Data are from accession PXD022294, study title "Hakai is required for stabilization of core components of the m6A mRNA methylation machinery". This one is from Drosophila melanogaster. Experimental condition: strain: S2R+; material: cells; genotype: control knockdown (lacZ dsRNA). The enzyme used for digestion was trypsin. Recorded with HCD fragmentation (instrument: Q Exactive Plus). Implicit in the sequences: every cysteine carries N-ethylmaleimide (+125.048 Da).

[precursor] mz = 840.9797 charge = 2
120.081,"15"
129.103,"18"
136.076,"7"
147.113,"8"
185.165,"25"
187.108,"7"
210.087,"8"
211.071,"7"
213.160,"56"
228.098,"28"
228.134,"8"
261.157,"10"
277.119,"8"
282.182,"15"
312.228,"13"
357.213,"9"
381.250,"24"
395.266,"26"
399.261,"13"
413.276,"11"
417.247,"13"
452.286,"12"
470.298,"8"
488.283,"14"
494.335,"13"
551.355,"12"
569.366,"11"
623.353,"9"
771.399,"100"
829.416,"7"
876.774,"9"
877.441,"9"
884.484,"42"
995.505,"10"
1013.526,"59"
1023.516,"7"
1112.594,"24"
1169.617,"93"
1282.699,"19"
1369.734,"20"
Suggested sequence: LVVSLGVELPADAAQAK (very high, 99%)
Chemical formula: C75H129N19O24; Calculated monoisotopic mass: 1679.9458 Da; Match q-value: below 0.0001; Organism: Drosophila melanogaster; Neutral mass: 1679.945 Da; Residues whose order the peaks leave open: L1-V2, P10-D12, A14-A16
Fragment matches:
m/z 771.40: y8
m/z 1169.62: y12
m/z 1013.53: y10
m/z 213.16: b2
m/z 884.48: y9
m/z 185.17: a2
m/z 381.25: b4-H2O
m/z 1112.59: y11
m/z 1369.73: y14
m/z 1282.70: y13
m/z 129.10: y1-H2O
m/z 282.18: int. LPA
m/z 488.28: y5
m/z 494.34: b5-H2O
m/z 417.25: y4
m/z 312.23: b3
m/z 399.26: b4
m/z 551.36: b6-H2O
m/z 569.37: b6
m/z 357.21: int. VSLG
m/z 147.11: y1
m/z 187.11: int. VS